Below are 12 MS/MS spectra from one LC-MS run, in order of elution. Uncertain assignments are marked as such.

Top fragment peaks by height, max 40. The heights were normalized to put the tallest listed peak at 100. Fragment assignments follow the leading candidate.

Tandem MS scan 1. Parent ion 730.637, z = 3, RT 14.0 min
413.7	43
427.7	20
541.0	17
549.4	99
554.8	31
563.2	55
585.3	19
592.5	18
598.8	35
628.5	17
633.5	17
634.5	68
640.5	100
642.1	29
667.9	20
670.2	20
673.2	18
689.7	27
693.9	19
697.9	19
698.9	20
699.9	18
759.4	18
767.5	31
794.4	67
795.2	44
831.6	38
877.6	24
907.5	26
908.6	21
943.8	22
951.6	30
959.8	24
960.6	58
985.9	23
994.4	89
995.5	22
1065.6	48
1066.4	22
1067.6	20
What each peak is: no assignments
Candidate: no peptide assigned

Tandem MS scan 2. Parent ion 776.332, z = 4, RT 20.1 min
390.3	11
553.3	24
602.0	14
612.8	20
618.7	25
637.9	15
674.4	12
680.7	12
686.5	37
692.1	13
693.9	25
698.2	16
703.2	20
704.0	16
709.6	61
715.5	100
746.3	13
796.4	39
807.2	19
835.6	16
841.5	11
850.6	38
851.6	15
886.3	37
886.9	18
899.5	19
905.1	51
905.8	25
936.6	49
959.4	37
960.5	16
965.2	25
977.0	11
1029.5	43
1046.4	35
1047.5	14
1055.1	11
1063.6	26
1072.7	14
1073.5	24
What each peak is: y3 = 390.3, y4 = 553.3, b10++ = 602.0, b19+++ = 686.5, b12++ = 693.9, b20+++ = 715.5, y13++ = 746.3, y6 = 796.4, b14++ = 807.2, b15++ = 835.6, b16++ = 886.3, y24+++ or b24+++ = 905.1, b17++ = 936.6, b7 or y7 = 959.4, b18++ = 965.2, b26+++ = 977.0, y8 = 1046.4, y8 M+1 = 1047.5, b20-H2O++ or y20-H2O++ = 1063.6, y20++ or b20++ = 1072.7, b9 = 1073.5
Candidate: C[Carbamidomethyl]DNC[Carbamidomethyl]RRPGGEPSPEGTTGQSYN[Deamidated]QYSQR
Conf.: about even, 60%
Alternatives: C[Carbamidomethyl]DNC[Carbamidomethyl]RRPGGEPSPEGTTGQSYNQ[Deamidated]YSQR - less likely, 30%

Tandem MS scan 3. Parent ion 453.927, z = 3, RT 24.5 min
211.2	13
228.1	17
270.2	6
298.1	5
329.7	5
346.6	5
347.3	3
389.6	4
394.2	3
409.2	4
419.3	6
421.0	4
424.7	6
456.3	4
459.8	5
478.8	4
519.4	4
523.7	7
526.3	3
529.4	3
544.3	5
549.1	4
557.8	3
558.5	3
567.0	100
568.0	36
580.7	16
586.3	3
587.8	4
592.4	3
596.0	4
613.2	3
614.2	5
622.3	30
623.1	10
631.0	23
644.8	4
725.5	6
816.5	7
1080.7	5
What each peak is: b2-NH3 = 211.2, b2 = 228.1, b3-NH3 = 298.1, y4 = 519.4, b5-H2O = 526.3, b5 = 544.3, y10++ = 567.0, y11-H2O++ or y11-NH3++ = 622.3, y11++ = 631.0, y7 = 816.5
Candidate: VQSTKPSLMIQK
Conf.: highly likely, 85%
Alternatives: none in contention

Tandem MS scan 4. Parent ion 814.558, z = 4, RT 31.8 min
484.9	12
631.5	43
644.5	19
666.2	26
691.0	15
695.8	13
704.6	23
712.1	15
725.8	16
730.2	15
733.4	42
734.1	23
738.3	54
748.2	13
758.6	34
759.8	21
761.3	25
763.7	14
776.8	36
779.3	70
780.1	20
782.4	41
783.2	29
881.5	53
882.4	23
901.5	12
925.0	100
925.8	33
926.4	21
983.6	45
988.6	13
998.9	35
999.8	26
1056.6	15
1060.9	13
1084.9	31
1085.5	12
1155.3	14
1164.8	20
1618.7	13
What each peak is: y10++ = 644.5, y16+++ = 666.2, y17+++ or b12++ = 704.6, b13++ = 748.2, y19+++ = 776.8, y6 = 782.4, y14++ = 881.5, y15++ = 925.0, y16++ = 998.9, y18++ = 1084.9
Candidate: LRC[Carbamidomethyl]N[Ammonia-loss]GDNDC[Carbamidomethyl]GDFSDEDDC[Carbamidomethyl]ESEPRPPC[Carbamidomethyl]R
Conf.: less likely, 20%
Alternatives: LRC[Carbamidomethyl]NGDN[Ammonia-loss]DC[Carbamidomethyl]GDFSDEDDC[Carbamidomethyl]ESEPRPPC[Carbamidomethyl]R - less likely, 20%

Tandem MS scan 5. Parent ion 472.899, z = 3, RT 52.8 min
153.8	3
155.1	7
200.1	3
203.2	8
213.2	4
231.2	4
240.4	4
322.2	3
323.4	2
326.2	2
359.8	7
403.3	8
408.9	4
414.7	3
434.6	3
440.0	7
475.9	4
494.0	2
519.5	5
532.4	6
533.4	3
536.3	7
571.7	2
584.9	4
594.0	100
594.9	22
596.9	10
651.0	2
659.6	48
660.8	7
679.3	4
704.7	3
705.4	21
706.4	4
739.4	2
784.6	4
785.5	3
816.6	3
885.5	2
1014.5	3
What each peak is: a2 = 203.2, b2-H2O = 213.2, b2 = 231.2, y3 = 403.3, y4 = 532.4, y4 M+1 = 533.4, y8++ = 536.3, y9++ = 594.0, y10++ = 659.6, y5 = 679.3, b7 = 885.5, b8 = 1014.5
Candidate: VMDKYTFELS[Formyl]R
Conf.: more likely than not, 80%
Alternatives: none in contention

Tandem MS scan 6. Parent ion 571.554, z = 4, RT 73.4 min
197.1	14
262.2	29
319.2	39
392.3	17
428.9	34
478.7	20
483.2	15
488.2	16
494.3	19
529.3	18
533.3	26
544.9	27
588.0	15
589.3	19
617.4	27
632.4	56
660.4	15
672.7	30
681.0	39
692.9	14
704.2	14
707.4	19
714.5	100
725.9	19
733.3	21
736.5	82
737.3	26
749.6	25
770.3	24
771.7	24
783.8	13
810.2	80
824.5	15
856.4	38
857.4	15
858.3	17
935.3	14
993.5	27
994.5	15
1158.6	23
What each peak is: y7++ = 428.9, y9-H2O++ = 544.9, b10++ = 589.3, y5 = 660.4, y11++ = 692.9, b12++ = 714.5, y12++ = 736.5, y13++ = 810.2, y7 = 856.4, y7 M+1 = 857.4, y8 = 993.5, y8 M+1 = 994.5
Candidate: [Formyl]-LKKPVAFSDYIHPVC[Carbamidomethyl]LPDR
Conf.: more likely than not, 70%
Alternatives: LKKPVAFS[Formyl]DYIHPVC[Carbamidomethyl]LPDR - less likely, 10%

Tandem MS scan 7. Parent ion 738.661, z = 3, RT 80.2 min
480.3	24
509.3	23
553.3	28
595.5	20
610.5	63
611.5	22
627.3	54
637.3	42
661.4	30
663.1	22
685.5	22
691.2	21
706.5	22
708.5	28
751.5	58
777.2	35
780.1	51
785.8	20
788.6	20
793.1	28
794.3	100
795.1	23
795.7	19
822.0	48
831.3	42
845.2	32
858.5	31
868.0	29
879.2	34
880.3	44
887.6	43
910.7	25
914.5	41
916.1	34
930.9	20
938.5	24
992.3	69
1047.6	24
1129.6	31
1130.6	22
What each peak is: b3 = 480.3, y4 = 509.3, b4 = 627.3, y5 = 637.3, b5-H2O = 706.5, y6 = 751.5, y13++ = 794.3, y14++ = 868.0, b6 = 887.6, b14++ = 910.7, y7 = 914.5, b15++ = 992.3, b8 = 1129.6, b8 M+1 = 1130.6
Candidate: [Formyl]-KC[Carbamidomethyl]YFPYLENGYNQNYGR
Conf.: more likely than not, 80%
Alternatives: K[Formyl]C[Carbamidomethyl]YFPYLENGYNQNYGR - less likely, 10%

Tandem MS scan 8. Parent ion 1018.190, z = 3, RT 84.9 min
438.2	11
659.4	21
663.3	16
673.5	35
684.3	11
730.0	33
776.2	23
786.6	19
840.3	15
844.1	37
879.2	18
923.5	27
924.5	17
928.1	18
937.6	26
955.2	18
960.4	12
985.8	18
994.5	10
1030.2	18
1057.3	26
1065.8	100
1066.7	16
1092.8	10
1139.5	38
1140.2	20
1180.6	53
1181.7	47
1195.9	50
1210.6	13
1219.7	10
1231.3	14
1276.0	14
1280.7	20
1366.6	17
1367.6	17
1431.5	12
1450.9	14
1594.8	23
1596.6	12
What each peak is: y6 = 663.3, b12++ = 673.5, b5 = 684.3, b13++ = 730.0, y7 = 776.2, b14++ = 786.6, b7 = 840.3, b15++ = 844.1, y8 = 923.5, y8 M+1 = 924.5, b17-H2O++ = 928.1, b27+++ = 960.4, b18-H2O++ = 985.8, y9 = 994.5, b19++ = 1030.2, b20++ or y10 = 1065.8, b21++ = 1139.5, y11 = 1180.6, y11 M+1 = 1181.7, b22++ = 1195.9, b23++ = 1276.0, y13 = 1366.6, y13 M+1 = 1367.6, y15 = 1594.8
Candidate: [Formyl]-RLEKEVGTPHGIILDSVDAAFIC[Carbamidomethyl]PGSSR
Conf.: less likely, 30%
Alternatives: none in contention

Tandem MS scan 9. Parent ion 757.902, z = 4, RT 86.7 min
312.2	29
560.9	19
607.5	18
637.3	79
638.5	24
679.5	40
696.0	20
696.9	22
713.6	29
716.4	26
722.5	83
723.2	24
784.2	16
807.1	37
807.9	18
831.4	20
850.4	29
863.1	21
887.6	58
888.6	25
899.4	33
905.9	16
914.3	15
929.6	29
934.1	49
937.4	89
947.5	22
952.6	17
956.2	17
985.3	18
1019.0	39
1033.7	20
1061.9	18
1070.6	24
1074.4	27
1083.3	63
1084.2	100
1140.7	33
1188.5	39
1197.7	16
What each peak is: no assignments
Candidate: unidentified

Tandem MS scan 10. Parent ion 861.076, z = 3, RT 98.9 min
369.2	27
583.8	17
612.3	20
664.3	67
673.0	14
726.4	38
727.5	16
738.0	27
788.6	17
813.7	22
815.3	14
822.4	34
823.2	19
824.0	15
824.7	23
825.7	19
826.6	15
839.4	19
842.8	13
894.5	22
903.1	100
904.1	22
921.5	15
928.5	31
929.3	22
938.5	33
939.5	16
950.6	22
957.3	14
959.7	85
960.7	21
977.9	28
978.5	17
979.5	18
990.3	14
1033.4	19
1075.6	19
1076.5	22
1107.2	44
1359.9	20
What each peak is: y3 = 369.2, b6 = 664.3, y6 = 726.4, y6 M+1 = 727.5, y12++ = 738.0, y13++ = 788.6, b15++ = 822.4, y7 = 839.4, y16++ = 903.1, y8-NH3 = 921.5, b17++ = 928.5, y8 = 938.5, y8 M+1 = 939.5, y17-H2O++ = 950.6, y17++ = 959.7, b18++ = 977.9, y18++ or b19-H2O++ = 1033.4, y9 = 1075.6, b20++ = 1107.2
Candidate: C[Carbamidomethyl]TASN[Ammonia-loss]FLGTATHDFHVIVEEPPR
Conf.: more likely than not, 70%
Alternatives: none in contention

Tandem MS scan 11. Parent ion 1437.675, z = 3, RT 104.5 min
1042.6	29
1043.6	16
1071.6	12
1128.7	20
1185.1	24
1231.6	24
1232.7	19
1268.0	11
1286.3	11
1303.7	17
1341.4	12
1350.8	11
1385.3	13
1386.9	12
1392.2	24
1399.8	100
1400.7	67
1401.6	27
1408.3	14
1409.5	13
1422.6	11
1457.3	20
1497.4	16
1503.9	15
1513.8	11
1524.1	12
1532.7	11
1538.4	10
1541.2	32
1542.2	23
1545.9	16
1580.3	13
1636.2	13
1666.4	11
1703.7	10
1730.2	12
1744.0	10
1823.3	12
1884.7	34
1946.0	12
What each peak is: b8 = 1042.6, b8 M+1 = 1043.6, y11 = 1231.6, y11 M+1 = 1232.7, y13 = 1399.8, y13 M+1 = 1400.7, y29++ = 1513.8, b28++ = 1541.2
Candidate: YRLHDNQN[Deamidated]GWSGDSAPVELILSDETLPAPEFSPEPESGR
Conf.: less likely, 30%
Alternatives: none in contention

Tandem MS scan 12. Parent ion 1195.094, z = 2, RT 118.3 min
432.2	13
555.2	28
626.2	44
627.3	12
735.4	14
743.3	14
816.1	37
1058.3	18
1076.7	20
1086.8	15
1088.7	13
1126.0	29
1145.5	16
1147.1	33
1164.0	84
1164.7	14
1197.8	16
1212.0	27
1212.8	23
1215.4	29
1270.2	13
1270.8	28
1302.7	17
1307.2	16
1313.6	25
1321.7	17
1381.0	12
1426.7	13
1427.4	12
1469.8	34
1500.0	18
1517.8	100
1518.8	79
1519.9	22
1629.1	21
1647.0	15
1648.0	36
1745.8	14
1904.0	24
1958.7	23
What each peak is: y4 = 432.2, b4-H2O = 555.2, b5-H2O = 626.2, b5-H2O M+1 = 627.3, b6 = 743.3, y8 = 816.1, y10 = 1076.7, y12-NH3 = 1302.7, b11 = 1313.6, b12 = 1426.7, y14 = 1517.8, y14 M+1 = 1518.8, y15 = 1647.0, y16 = 1745.8, y18 = 1904.0
Candidate: [Formyl]-MYYSAVEPTKDIFTGLIGPMK
Conf.: less likely, 35%
Alternatives: none in contention

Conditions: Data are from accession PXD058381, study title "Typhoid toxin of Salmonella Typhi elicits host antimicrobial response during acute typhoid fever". Source organism: Homo sapiens. Plasma proteomics of human participants challenged with wild-type toxigenic or toxin-negative Salmonella Typhi, compared with uninfected baseline samples. The study asks which host proteins are released in response to typhoid toxin during bacteraemia. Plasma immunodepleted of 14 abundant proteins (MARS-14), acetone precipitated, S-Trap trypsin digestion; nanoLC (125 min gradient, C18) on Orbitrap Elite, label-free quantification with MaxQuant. Conditions of this sample: material: blood plasma, immunodepleted of 14 abundant proteins. Enzyme used for proteolysis: trypsin. Instrument: LTQ Orbitrap Elite; fragmentation: CID. Expect fragment mass errors of up to 0.5 m/z.